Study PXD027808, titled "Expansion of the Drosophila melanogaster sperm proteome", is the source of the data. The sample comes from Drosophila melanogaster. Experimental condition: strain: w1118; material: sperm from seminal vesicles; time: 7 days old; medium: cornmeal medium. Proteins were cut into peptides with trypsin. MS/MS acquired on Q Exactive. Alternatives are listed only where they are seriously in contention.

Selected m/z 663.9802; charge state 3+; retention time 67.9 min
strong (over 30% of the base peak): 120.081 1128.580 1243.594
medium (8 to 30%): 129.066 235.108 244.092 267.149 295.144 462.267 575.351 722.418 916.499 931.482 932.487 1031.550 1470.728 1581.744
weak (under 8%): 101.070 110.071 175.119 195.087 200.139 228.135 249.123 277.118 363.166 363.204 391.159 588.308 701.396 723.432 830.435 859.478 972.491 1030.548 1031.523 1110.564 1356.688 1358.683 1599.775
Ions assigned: 175.119 (y1) | 462.267 (y4) | 575.351 (y5) | 722.418 (y6) | 859.478 (y7) | 916.499 (y8) | 1031.523 (y9) | 1128.580 (y10) | 1243.594 (y11) | 1356.688 (y12) | 1470.728 (y13) | 1599.775 (y14) | 129.066 (b2) | 244.092 (b3) | 391.159 (b4) | 1110.564 (y10-H2O) | 101.070 (a2) | 363.166 (a4) | 195.087 (internal GH) | 200.139 (internal NL-CO) | 228.135 (internal NL) | 249.123 (internal FE-CO) | 277.118 (internal FE) | 110.071 (immonium H) | 120.081 (immonium F)
What it could be:
* GADFENLDPDGHFIVSTR | 99%
Mods: none
Monoisotopic mass: 1988.9228 Da
Precursor error: -2.0 ppm
Matched intensity: 67%
Bonds covered: 14 of 17
Likely co-fragmented peptide: FFVTEINAVER, charge 2, m/z 662.85; its peaks: 295.144 (b2) | 588.308 (y5) | 701.396 (y6) | 830.435 (y7) | 931.482 (y8) | 1030.548 (y9)